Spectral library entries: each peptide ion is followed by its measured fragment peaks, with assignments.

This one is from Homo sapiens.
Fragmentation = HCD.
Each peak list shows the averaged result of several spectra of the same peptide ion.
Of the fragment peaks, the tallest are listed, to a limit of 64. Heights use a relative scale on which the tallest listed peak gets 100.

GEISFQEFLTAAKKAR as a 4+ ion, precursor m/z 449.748
[120.08, 100] = Imm-F
[124.04, 4]
[129.10, 14]
[141.07, 17]
[145.10, 3] = internal TA-CO
[159.08, 30] = a2
[165.10, 4]
[173.09, 4] = internal TA
[173.13, 3] = internal IS-CO
[175.12, 8] = y1
[187.07, 27] = b2
[193.61, 5]
[197.13, 2]
[201.12, 5] = internal IS
[207.11, 30] = internal SF-CO
[231.11, 2]
[233.16, 12]
[235.11, 4] = internal SF
[241.08, 3]
[246.16, 8] = y2
[249.12, 8] = internal EF-CO
[258.11, 4] = internal QE
[259.11, 4] = internal EF-H2O
[276.13, 3] = internal FQ
[277.12, 7] = internal EF
[287.20, 4] = y5^2
[300.16, 3] = b3
[322.71, 10] = y6^2
[343.33, 8]
[373.24, 28] = y7^2
[374.25, 17] = y3
[378.23, 2]
[387.19, 3] = b4
[420.77, 2] = y8-H2O^2
[429.78, 19] = y8^2
[502.35, 20] = y4
[503.31, 17] = y9^2
[558.83, 5] = y10-H2O^2
[567.84, 11] = y10^2
[573.38, 31] = y5
[614.35, 7]
[623.35, 18] = y11-NH3^2
[644.42, 34] = y6
[745.47, 55] = y7
[858.55, 11] = y8
[1005.63, 3] = y9
[1134.66, 2] = y10
Probability: 0.99

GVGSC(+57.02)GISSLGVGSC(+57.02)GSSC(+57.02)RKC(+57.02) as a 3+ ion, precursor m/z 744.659
[105.06, 4]
[110.07, 7]
[129.10, 100] = a2
[133.04, 54] = Imm-C(cam)
[157.10, 31] = b2
[171.11, 17] = internal GI
[175.12, 3]
[178.06, 13]
[179.05, 20] = y1
[210.02, 13]
[214.12, 20] = b3
[218.06, 18] = internal C(+57.02)G
[248.07, 16] = internal SC(+57.02)
[256.13, 7]
[258.09, 5]
[258.14, 4] = internal GIS
[270.15, 8]
[271.10, 9]
[287.08, 14]
[301.15, 9] = b4
[317.09, 9]
[331.14, 7] = internal C(+57.02)GI
[345.17, 12] = internal GISS
[362.11, 17] = internal GSC(+57.02)G
[551.21, 5]
[579.72, 13] = y10^2
[657.77, 26] = y12^2
[714.31, 14] = y13^2
[726.76, 29]
[727.95, 8]
[728.75, 7]
[757.83, 23] = y14^2
[801.35, 78] = y15^2
[854.36, 23] = y7
[858.39, 13]
[869.40, 42]
[886.40, 57] = y17^2
[900.90, 8]
[966.41, 11] = y18^2
[966.91, 27]
[999.40, 9]
[1010.93, 12]
[1014.39, 20] = y8
[1038.44, 33] = y20^2
[1038.94, 47] = y20^2 M+1
[1101.42, 22] = y9
[1158.44, 80] = y10
[1258.52, 8]
[1314.54, 48] = y12
Probability: 0.99

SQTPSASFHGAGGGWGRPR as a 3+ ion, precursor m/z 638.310
[136.08, 14]
[147.11, 10]
[157.13, 6]
[175.12, 11] = y1
[181.06, 13]
[185.09, 4] = internal PS
[185.13, 7]
[186.12, 4]
[198.09, 4] = b2-H2O
[199.07, 11] = b2-NH3
[210.04, 4]
[211.11, 6]
[215.14, 5]
[216.08, 4]
[216.10, 55] = b2
[228.13, 15]
[238.08, 7]
[260.20, 5]
[272.17, 8] = y2
[299.17, 5]
[300.12, 5] = b3-NH3
[300.68, 4]
[317.15, 10] = b3
[485.75, 7] = y10^2
[532.93, 12] = y16^3
[538.29, 4]
[546.26, 6]
[554.28, 11] = y11^2
[555.27, 4]
[560.61, 6]
[561.27, 6]
[600.29, 5]
[624.30, 4]
[627.29, 4] = internal PSASFH
[627.81, 5] = y12^2
[628.31, 7] = y12^2 M+1
[671.33, 15] = y13^2
[706.85, 9] = y14^2
[707.35, 10] = y14^2 M+1
[719.36, 6]
[741.36, 4] = y15-H2O^2
[750.36, 22] = y15^2
[750.87, 22] = y15^2 M+1
[752.85, 6]
[789.89, 10] = y16-H2O^2
[790.38, 15] = y16-NH3^2
[798.89, 100] = y16^2
[802.37, 7]
[809.38, 4]
[818.88, 5]
[819.40, 4]
[827.40, 15]
[832.44, 4]
[840.90, 6] = y17-NH3^2
[841.40, 8] = y17-NH3^2 M+1
[844.90, 7]
[849.41, 32] = y17^2
[953.46, 8] = y10-NH3
[970.48, 4]
[1018.44, 14]
[1019.43, 4]
[1074.48, 4]
[1131.52, 4]
[1175.56, 5]
Probability: 0.99